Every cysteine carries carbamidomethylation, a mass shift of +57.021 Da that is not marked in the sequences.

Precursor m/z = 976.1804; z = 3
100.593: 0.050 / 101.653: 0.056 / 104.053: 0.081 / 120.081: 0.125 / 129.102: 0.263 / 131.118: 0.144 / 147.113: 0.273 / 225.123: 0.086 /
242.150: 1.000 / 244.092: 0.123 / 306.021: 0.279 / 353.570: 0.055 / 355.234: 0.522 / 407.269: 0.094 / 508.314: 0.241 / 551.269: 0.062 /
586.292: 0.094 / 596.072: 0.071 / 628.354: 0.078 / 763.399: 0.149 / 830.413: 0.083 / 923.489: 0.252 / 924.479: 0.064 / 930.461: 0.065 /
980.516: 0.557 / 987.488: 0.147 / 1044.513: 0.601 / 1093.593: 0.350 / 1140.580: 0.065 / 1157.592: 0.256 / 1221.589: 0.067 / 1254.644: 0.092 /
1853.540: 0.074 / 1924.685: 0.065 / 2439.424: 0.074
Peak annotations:
mz,ion
147.11,y_1+ +K
407.27,y_3+ +FL
508.31,y_4+ +T
930.46,y_8+
987.49,y_9+ +G
1044.51,y_10+ +G
1157.59,y_11+ +I
242.15,b_2+ +IQ
355.23,b_3+ +L
763.40,b_13++
129.10,y_1-H2O+
980.52,y_10-CH4SO+
1140.58,y_11-NH3+
1221.59,y_22-NH3++
225.12,b_2-NH3+
923.49,b_8-NH3+
244.09,int NE
104.05,immonium M
120.08,immonium F
Top hit: IQLINNMLDKVNEMIIGGGM(+15.99)AFTFLK
Probability: 0.90
Modified residues: oxidation on M20 | Calculated mass: 2925.5166 Da | Precursor error: +0.9 ppm | Bond coverage: 10 of 25 | Protein match: Phosphoglycerate kinase 1 (PGK1, P00558) | Location: 221-246 | Taxon: Homo sapiens | Precursor neutral mass: 2925.519 Da

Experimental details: Source species: Homo sapiens. Sample conditions: run type: fraction series; material: kidney cortex biopsy, pooled; fraction: gel slice 15. Protein digestion was performed with trypsin. Recorded on Q Exactive HF.